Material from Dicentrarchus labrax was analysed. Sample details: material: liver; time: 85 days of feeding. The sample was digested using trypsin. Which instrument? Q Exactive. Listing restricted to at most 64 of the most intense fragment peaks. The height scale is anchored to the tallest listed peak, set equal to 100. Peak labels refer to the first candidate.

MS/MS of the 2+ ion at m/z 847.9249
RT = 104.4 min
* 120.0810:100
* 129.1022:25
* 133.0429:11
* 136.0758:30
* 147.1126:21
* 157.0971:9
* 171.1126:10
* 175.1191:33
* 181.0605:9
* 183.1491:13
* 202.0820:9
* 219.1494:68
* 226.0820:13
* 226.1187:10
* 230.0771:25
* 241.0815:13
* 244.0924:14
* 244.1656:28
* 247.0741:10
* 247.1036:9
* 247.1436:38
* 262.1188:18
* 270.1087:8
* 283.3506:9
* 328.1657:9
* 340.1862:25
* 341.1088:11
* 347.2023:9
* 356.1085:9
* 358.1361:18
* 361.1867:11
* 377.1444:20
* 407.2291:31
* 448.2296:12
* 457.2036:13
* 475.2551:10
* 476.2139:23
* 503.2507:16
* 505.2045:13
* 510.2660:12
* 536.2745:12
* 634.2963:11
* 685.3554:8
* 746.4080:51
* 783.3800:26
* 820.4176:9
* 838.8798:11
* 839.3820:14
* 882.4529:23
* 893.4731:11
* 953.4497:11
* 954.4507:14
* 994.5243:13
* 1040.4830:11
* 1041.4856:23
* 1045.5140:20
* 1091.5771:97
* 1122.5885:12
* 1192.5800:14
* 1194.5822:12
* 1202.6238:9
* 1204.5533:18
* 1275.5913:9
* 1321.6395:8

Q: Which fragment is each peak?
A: 147.11 y1 +K, 244.17 y2 +P, 407.23 y3 +Y, 536.27 y4 +E, 746.41 y6 +PL, 893.47 y7 +F, 994.52 y8 +T, 1091.58 y9 +P, 247.14 b2 +VF, 361.19 b3 +N, 476.21 b4 +D, 129.10 y1-H2O, 219.15 a2, 202.08 internal ND-CO, 226.12 internal QP, 230.08 internal ND, 262.12 internal FN, 340.19 internal PLE, 358.14 internal NDQ, 377.14 internal FND, 503.25 internal PLEY, 505.20 internal FNDQ, 685.36 internal PTFPLE, 120.08 imm. F, 136.08 imm. Y

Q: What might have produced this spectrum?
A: VFNDQPTFPLEYPK (prob. 99%)
Probably co-isolated: QDEEFYVC[Carbamidomethyl]IYATR (2+), giving 175.12 y1, 244.09 b2, 347.20 y3, 510.27 y4, 783.38 y6, 882.45 y7, 1045.51 y8, 1192.58 y9